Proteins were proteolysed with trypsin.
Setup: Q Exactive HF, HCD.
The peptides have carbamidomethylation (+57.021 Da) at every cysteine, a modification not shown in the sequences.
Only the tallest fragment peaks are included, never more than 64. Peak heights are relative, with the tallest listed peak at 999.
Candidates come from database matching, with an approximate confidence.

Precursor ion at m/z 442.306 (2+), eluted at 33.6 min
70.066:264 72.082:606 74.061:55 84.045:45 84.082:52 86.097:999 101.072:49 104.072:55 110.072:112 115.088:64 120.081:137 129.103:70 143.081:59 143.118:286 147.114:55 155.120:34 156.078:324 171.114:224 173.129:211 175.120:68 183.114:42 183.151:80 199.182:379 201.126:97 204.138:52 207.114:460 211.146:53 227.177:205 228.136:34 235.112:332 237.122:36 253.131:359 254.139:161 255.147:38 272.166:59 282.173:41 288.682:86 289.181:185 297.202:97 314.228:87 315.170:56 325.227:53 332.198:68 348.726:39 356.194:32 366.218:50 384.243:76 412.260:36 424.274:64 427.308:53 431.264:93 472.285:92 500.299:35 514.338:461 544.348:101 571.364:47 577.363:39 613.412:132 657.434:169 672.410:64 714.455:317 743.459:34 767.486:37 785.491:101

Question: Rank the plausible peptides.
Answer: LLLLVQGK (prob. 0.99)

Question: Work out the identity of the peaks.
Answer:
  147.114 y1+
  204.138 y2+
  332.198 y3+
  431.264 y4+
  544.348 y5+
  657.434 y6+
  227.177 b2+
  129.103 y1-H2O+
  315.170 y3-NH3+
  199.182 a2+
  72.082 V immonium
  84.045 Q-NH3 immonium
  84.082 K-NH3 immonium
  86.097 L/I immonium
  101.072 Q immonium

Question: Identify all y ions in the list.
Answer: y1, y2, y3, y4, y5 and y6.

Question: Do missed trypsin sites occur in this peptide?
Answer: None were missed.

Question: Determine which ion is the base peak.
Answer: What appears at m/z 86.097 is L/I immonium, namely the immonium ion of leucine or isoleucine.